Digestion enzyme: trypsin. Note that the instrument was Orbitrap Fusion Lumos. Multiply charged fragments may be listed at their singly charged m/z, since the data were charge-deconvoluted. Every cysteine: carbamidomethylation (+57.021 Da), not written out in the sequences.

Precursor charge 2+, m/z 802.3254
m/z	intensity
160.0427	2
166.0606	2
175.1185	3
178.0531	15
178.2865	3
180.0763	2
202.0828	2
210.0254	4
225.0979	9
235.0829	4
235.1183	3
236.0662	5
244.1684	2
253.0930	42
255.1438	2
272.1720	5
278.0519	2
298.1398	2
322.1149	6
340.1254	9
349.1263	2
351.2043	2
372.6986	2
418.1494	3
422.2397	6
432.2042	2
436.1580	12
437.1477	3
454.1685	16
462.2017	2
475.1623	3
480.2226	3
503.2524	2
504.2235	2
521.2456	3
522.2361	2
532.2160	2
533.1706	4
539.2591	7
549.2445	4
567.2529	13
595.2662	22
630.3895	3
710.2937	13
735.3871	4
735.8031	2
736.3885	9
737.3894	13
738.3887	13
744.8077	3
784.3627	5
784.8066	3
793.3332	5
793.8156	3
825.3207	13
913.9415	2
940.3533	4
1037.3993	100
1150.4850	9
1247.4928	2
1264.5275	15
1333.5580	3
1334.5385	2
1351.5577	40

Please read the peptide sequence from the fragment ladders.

With a charge of 2+, the precursor at m/z 802.3254 amounts to 1602.636 Da as a neutral molecule.

The y series goes from the C-terminus, and its starting value is water plus a proton (19.018):
y1 175.1185: +156.1007 = R
y2 272.1720: +97.0535 = P
y3 432.2042: +160.0322 = C(+57.02)
y4 595.2662: +163.0620 = Y
y5 710.2937: +115.0275 = D
y6 825.3207: +115.0270 = D
y7 940.3533: +115.0326 = D
y8 1037.3993: +97.0460 = P
y9 1150.4850: +113.0857 = L/I
y10 1264.5275: +114.0425 = N
y11 1351.5577: +87.0302 = S
Going from the last y ion to the whole peptide (MH+): 252.09 = a gap (could be D + H, in either order)

b series (read from the N-terminus; start 1.007, a proton):
b2 253.0930: +252.0857 = a gap (could be D + H, in either order)
b3 340.1254: +87.0324 = S
b4 454.1685: +114.0431 = N
b5 567.2529: +113.0844 = L/I

Partial sequence: <gap 252.0857>SNLPDDDYCPR. L stands for leucine or isoleucine, which have the same mass.

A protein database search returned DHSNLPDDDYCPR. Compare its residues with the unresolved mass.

Gap 252.0857 -> DH (252.086)
Calculated mass 1602.637 Da; observed 1602.636 Da.

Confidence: high, 99%
Annotation: 175.1185 = y1, 202.0828 = int SN, 225.0979 = a2, 235.0829 = b2-H2O, 253.0930 = b2, 255.1438 = y2-NH3, 272.1720 = y2, 322.1149 = b3-H2O, 340.1254 = b3, 432.2042 = y3, 436.1580 = b4-H2O, 454.1685 = b4, 539.2591 = a5, 549.2445 = b5-H2O, 567.2529 = b5, 595.2662 = y4, 710.2937 = y5, 735.8031 = y12-H2O(2+), 744.8077 = y12(2+), 793.8156 = precursor-NH3(2+), 825.3207 = y6, 940.3533 = y7, 1037.3993 = y8, 1150.4850 = y9, 1247.4928 = y10-NH3, 1264.5275 = y10, 1333.5580 = y11-H2O, 1334.5385 = y11-NH3, 1351.5577 = y11